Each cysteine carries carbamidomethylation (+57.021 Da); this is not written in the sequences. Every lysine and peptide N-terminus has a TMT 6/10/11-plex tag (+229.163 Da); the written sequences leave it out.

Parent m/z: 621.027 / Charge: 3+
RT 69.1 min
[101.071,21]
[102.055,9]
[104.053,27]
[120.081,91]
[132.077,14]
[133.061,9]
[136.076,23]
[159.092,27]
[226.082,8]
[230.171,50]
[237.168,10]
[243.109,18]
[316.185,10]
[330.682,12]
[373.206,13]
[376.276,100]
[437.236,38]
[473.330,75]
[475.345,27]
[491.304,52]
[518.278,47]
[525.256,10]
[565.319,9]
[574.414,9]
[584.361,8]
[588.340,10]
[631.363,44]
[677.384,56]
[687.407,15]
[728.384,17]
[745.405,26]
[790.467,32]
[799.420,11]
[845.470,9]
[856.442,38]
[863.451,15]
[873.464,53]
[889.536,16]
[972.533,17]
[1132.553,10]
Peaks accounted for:
- 376.28: y1
- 491.30: y2
- 677.38: y3
- 790.47: y4
- 889.54: y5
- 518.28: b3
- 631.36: b4
- 745.41: b5
- 873.46: b6
- 972.53: b7
- 330.68: y3-17^2
- 728.38: b5-17
- 856.44: b6-17
- 845.47: a6
- 243.11: NQ internal
- 101.07: imm Q
- 159.09: imm W
- 230.17: tag ion
Shortlist:
  SNSLNQVVLWDK | 0.99
Mods: only the fixed ones; Calculated monoisotopic mass: 1860.0511 Da; Share of listed intensity explained: 59%; Cleavages seen: 9 of 11; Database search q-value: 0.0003; Protein match: Signal peptidase complex subunit 3 (SPCS3, A0A669DBW5); Protein's organism: Oreochromis niloticus

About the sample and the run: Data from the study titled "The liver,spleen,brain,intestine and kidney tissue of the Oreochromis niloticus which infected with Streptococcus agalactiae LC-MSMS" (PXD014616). Sample from Oreochromis niloticus niloticus. The sample: fraction: 5. Peptides were generated by digestion with trypsin. For these measurements the instrument was Q Exactive and fragmentation was done by HCD.